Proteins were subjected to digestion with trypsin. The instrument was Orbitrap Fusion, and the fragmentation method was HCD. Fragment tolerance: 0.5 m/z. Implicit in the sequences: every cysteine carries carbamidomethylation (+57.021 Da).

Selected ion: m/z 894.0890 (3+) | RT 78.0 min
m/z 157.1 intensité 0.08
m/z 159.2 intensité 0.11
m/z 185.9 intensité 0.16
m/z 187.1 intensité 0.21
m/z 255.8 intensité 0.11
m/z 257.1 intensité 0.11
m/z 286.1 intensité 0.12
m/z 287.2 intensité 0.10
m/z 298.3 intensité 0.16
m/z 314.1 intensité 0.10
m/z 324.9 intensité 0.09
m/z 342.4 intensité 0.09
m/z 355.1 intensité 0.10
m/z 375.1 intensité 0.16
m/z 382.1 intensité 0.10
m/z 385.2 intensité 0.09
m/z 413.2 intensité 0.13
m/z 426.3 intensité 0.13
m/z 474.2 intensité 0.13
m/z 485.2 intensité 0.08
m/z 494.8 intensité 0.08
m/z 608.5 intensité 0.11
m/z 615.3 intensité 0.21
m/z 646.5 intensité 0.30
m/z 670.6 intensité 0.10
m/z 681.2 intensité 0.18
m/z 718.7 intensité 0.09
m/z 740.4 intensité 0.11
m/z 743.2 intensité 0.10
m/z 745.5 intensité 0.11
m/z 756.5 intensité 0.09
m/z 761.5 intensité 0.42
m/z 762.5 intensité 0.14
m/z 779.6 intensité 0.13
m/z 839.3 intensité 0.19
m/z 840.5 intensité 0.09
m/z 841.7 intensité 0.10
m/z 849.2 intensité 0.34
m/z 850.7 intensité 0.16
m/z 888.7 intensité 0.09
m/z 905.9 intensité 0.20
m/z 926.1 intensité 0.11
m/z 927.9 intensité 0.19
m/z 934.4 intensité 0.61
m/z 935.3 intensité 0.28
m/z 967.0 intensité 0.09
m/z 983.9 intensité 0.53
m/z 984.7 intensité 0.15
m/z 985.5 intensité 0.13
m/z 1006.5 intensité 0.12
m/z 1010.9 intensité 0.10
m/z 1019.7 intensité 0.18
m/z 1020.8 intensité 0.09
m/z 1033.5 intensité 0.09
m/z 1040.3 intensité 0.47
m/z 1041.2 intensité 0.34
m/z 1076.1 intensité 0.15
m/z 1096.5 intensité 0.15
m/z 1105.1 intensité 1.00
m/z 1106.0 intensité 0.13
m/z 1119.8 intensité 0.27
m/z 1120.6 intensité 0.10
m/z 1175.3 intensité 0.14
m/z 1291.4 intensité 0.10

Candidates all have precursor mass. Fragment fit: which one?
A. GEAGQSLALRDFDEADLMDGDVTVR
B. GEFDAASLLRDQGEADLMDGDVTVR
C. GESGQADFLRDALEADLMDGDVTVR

A

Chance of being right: 99%
Ion assignments: 157.1 (y1-H2O), 159.2 (a2), 187.1 (b2), 375.1 (y3), 426.3 (b5-NH3), 474.2 (y4), 646.5 (y6), 681.2 (b13++), 718.7 (y13++), 745.5 (b14++), 761.5 (y7), 762.5 (y7 13C), 849.2 (y15++), 927.9 (y16++), 983.9 (y17++), 1019.7 (y18++), 1076.1 (y19++), 1119.8 (y20++)